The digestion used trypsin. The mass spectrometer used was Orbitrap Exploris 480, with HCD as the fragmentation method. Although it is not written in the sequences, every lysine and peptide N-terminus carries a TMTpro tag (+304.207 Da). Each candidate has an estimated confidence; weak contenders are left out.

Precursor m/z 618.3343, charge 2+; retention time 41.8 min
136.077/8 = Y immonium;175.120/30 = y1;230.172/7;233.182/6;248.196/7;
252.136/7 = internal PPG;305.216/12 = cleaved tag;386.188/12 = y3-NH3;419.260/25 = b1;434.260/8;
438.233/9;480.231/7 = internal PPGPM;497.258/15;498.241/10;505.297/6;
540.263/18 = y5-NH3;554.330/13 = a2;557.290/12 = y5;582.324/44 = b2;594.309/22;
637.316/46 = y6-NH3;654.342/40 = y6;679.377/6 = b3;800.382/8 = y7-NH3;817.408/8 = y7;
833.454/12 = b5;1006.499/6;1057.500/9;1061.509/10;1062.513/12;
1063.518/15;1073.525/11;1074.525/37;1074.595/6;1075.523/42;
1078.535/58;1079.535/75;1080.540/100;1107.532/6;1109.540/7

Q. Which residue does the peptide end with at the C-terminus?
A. Arginine, i.e. R.

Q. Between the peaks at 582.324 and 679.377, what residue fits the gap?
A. gap=97.053; residue=proline (P); residue mass=97.053

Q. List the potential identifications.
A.
#1 NYPPGPMR - 99%

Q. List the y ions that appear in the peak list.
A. y1, y5, y6 and y7.

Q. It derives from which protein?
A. unspecific monooxygenase (Cyp2j9, Q924D1), residues 42 to 49.

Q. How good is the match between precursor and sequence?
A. Error +7.1 ppm vs. calculated m/z 618.3299.

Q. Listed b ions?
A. b1, b2, b3 and b5.